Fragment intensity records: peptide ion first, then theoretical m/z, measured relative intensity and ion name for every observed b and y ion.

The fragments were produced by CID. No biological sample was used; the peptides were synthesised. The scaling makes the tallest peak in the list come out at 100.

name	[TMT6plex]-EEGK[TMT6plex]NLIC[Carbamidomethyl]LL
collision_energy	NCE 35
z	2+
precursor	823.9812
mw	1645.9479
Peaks
359.2128/5 = b1
405.2166/2 = y3
488.2554/9 = b2
508.7925/13 = b5^2+
545.2769/3 = b3
551.8464/17 = y7^2+
565.3345/39 = b6^2+
621.8765/60 = b7^2+
701.8918/100 = b8^2+
745.4277/3 = y6
758.4339/51 = b9^2+
902.5347/3 = b4
1016.5777/4 = b5
1102.6855/1 = y7
1129.6617/8 = b6
1159.7070/11 = y8
1242.7458/16 = b7
1288.7496/5 = y9
$$$$

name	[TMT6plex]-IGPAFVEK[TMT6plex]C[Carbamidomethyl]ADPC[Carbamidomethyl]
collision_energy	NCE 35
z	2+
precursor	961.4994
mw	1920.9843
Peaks
343.2543/2 = b1
650.9051/1 = b8^2+
715.4340/2 = b5
730.9204/2 = b9^2+
766.4390/3 = b10^2+
814.5024/3 = b6
823.9525/100 = b11^2+
872.4788/2 = b12^2+
943.5450/4 = b7
1579.7446/2 = y12
1646.8976/1 = b11
$$$$

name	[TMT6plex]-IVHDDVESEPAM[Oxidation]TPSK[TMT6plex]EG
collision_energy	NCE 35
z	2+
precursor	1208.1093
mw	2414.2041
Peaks
343.2543/3 = b1
442.3227/16 = b2
562.3398/6 = y3
579.3816/13 = b3
649.3718/5 = y4
694.4086/58 = b4
711.3591/1 = b11^2+
746.4246/72 = y5
803.8952/5 = y13^2+
809.4355/77 = b5
847.4723/26 = y6
908.5039/25 = b6
918.9222/1 = y15^2+
987.4516/7 = y16^2+
994.5077/8 = y7
1036.9858/8 = y17^2+
1037.5465/55 = b7
1065.5448/6 = y8
1106.0720/8 = b16^2+
1124.5785/16 = b8
1162.5975/99 = y9
1170.5933/33 = b17^2+
1253.6211/100 = b9
1291.6401/8 = y10
1350.6738/3 = b10
1378.6721/24 = y11
1421.7109/14 = b11
1507.7147/12 = y12
1568.7463/11 = b12
1606.7832/26 = y13
1669.7941/6 = b13
1721.8101/18 = y14
1836.8370/8 = y15
1853.8789/1 = b15
1973.8960/7 = y16
$$$$